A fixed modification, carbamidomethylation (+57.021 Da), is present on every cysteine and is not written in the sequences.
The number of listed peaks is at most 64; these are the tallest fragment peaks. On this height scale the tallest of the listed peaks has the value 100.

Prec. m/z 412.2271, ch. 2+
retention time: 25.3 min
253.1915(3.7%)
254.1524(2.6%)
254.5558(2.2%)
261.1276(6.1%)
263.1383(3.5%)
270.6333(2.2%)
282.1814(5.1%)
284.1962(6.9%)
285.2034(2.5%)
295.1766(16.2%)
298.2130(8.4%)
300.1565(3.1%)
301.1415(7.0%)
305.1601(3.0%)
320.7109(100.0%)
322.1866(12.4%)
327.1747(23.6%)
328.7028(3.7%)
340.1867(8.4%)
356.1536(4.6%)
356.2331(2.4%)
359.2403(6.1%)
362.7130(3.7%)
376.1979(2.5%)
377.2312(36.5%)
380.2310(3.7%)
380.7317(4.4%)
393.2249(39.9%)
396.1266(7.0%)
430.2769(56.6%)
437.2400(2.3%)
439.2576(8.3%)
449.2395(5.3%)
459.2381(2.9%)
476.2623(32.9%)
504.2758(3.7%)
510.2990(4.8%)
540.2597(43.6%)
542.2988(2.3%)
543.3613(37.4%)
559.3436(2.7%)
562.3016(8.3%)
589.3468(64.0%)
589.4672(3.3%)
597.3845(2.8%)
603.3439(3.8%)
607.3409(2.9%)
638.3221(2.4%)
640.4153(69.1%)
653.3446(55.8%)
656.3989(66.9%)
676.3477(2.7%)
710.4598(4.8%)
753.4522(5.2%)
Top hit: GILM[Oxidation]AFR
Probability: 95%
Next best: none
Modified residues: oxidation on M4; Monoisotopic mass: 822.4422 Da; Error: -3.1 ppm; Matched intensity: 37%; Bonds covered: 4 of 6; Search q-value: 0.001; Neutral mass: 822.440 Da; Order not shown by the fragments: G1-I2, F6-R7
Explained peaks: 270.6333 y4++, 284.1962 b3+, 295.1766 y5-CH4SO++, 305.1601 y2-NH3+, 322.1866 y2+, 327.1747 y5++, 376.1979 y3-NH3+, 380.2310 prec-CH4SO++, 393.2249 y3+, 476.2623 y4-CH4SO+, 540.2597 y4+, 589.3468 y5-CH4SO+, 653.3446 y5+

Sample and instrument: Taxon: Myxococcus xanthus DK 1622. The study asks how the phosphorylated single-domain response regulator EpsW activates exopolysaccharide biosynthesis in Myxococcus xanthus. It compares whole-cell proteomes of an epsW deletion mutant and wild type, and uses MiniTurbo proximity labelling (mTurbo-EpsW versus an sfGFP-mTurbo control) in wild type, difE and difD difG mutant backgrounds to find EpsW interaction partners. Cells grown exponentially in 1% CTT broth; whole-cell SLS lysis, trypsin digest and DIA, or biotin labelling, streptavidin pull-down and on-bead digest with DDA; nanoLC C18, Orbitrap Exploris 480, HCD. The sample: strain: DK1622 background; material: cells. Peptides were generated by digestion with trypsin. Tandem mass spectra were obtained on Orbitrap Exploris 480 by means of HCD fragmentation.